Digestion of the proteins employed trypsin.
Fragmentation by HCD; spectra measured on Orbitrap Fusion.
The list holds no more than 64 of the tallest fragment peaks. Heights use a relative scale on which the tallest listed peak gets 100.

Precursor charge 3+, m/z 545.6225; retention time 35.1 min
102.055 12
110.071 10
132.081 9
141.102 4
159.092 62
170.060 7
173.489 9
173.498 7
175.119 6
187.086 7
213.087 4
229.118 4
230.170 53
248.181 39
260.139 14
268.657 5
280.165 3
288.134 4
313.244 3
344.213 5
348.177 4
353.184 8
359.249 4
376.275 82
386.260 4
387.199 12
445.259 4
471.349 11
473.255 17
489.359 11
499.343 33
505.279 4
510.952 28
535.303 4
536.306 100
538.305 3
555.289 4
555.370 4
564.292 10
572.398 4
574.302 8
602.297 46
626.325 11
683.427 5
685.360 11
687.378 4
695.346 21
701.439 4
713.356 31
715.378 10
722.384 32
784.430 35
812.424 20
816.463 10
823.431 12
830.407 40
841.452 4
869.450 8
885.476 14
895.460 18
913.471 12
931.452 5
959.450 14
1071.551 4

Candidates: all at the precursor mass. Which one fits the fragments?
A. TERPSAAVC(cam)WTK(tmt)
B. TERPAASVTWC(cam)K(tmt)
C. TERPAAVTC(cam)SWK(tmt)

B. Matched b and y ions stand at 5 for A, 11 for B and 5 for C.

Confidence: 99%
What each peak is: y2 (536.31), y1 (376.28), imm. W (159.09), whole tag (230.17), a8 (784.43), y3 (722.38), b7 (713.36), b7-H2O (695.35), b8 (812.42), b9-H2O (895.46), TW-CO internal (260.14), a9 (885.48), b3 (387.20), imm. E (102.06), b9 (913.47), y4 (823.43), a7 (685.36), b6 (626.33), y3-NH3 2+ (353.18), y2 2+ (268.66), b5 (555.29), TW internal (288.13), b7-H2O 2+ (348.18), b2-H2O (213.09), y1-NH3 (359.25)